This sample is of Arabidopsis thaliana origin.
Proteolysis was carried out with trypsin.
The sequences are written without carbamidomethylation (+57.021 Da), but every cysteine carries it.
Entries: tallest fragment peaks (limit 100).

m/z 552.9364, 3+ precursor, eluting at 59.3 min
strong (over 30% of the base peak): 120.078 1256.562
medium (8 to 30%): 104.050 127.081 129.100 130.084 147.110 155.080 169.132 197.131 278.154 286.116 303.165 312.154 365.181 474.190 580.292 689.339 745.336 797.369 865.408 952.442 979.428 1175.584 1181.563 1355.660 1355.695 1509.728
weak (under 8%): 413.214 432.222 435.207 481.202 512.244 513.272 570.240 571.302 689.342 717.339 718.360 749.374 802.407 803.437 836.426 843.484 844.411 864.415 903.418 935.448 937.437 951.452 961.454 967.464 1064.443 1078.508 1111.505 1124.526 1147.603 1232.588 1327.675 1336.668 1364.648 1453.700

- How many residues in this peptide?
  Its length is 15 residues.

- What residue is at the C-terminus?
  It is lysine (K).

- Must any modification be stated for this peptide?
  No, none.

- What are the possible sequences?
  FGPVDTSRPGMFSMK
Assignment confidence: secure, 99%
Alternatives: nothing close

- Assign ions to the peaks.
  imm M 104.050
imm F 120.078
y1-H2O 129.100
y1-NH3 130.084
y1 147.110
y2 278.154
int. PVD 312.154
y3 365.181
y4 512.244
y7 797.369
y8-H2O 935.448
y10-NH3 1124.526
y11 1256.562
y12 1355.660
y14 1509.728

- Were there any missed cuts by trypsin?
  None present.

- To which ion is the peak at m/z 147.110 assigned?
  The peak at m/z 147.110 belongs to y1, i.e. the last residue (K), charge 1+.

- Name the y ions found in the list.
  y1, y2, y3, y4, y7, y11, y12 and y14.